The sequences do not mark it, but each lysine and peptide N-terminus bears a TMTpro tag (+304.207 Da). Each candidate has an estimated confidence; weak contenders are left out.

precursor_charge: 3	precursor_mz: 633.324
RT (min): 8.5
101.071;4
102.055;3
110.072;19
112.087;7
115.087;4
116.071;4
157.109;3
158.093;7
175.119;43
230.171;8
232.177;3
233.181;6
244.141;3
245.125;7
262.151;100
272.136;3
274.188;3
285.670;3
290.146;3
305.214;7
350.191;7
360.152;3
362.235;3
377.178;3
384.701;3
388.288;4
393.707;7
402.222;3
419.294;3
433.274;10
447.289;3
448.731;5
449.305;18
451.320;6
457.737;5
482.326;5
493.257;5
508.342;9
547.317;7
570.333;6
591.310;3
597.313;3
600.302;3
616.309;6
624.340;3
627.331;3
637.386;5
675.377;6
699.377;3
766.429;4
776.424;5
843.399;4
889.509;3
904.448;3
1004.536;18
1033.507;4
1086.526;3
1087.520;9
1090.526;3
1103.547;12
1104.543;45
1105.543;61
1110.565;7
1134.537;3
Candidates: {"QHESQAM[+15.9949]EEGK": "high, 99%"}
Theoretical neutral mass: 1896.9497 Da; Bond coverage: 10 of 10; Source protein: Peptidyl-prolyl cis-trans isomerase FKBP5 (Fkbp5, Q64378); Position in protein: 441-451; Precursor neutral mass: 1896.950 Da; Stretches of unproven order: none
Annotation: imm. H 110.07; b(1) 433.27; y(2) 508.34; intact tag 305.21; b(4)++ 393.71; b(3)++ 350.19; y(1) 451.32; b(2) 570.33; y(3) 637.39; b(6)++ 493.26; b(5)-H2O++ 448.73; b(5)++ 457.74; imm. Q 101.07; y(4) 766.43; imm. E 102.06; b(4)-H2O++ 384.70; b(2)++ 285.67; y(8)++ 600.30; b(3) 699.38

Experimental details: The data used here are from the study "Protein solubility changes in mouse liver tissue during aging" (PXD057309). Sample from Mus musculus. Recorded for this sample: run type: fraction series; material: liver; fraction: 15. Proteins were digested with trypsin. Acquisition details: instrument Orbitrap Exploris 480, fragmentation HCD.